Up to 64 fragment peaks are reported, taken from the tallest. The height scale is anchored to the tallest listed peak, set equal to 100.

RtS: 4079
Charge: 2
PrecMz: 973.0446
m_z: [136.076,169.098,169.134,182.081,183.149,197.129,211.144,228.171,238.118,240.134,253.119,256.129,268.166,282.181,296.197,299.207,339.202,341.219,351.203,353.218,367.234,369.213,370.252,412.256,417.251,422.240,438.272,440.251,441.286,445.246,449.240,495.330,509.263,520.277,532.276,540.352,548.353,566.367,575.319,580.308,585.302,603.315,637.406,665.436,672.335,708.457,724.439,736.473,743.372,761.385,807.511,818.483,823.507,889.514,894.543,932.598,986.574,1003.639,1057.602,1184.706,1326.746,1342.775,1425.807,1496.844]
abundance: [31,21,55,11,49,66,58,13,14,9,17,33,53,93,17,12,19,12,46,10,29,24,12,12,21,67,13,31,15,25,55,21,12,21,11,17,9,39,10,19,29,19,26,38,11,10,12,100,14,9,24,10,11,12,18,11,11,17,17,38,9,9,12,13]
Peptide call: SAPLAYSAPVVAKAVAPVAY, probability 99%
Formula: C92H145N21O25
Mass error: +1.3 ppm
Intensity explained: 57%
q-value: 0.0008
Source protein: Cuticle protein (HERILL_LOCUS7065, A0A7R8YT47)
Position in protein: 163-182
Species: Hermetia illucens
Observed mass: 1944.075 Da
Order taken from the database: S1-P3, S7-A8, P9-V11, K13-A14, P17-V18
Matched peaks: 282.181 (int APL), 422.240 (b5-H2O), 449.240 (y4), 268.166 (int APV), 351.203 (b4-H2O), 566.367 (int PVVAKA), 1184.706 (y12), 256.129 (b3), 136.076 (Imm-Y), 440.251 (b5), 367.234 (int APVV), 585.302 (b6-H2O), 445.246 (int PLAY), 369.213 (b4), 520.277 (y5), 495.330 (int PVVAK), 603.315 (b6), 339.202 (int AVAP), 296.197 (int PVV), 253.119 (y2), 238.118 (b3-H2O), 743.372 (b8-H2O), 1496.844 (b16), 299.207 (int VAK), 412.256 (a5), 889.514 (y9), 341.219 (a4), 1425.807 (b15), 182.081 (y1), 532.276 (int PLAYS), 672.335 (b7-H2O), 575.319 (a6), 818.483 (y8), 353.218 (int APLA), 1326.746 (b14), 761.385 (b8), 1342.775 (y14)

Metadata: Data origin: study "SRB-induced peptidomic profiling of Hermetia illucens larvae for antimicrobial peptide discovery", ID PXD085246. The sample material stems from Hermetia illucens. The experiment did not involve protease digestion of the sample. Spectra from Q Exactive HF-X, fragmentation method HCD.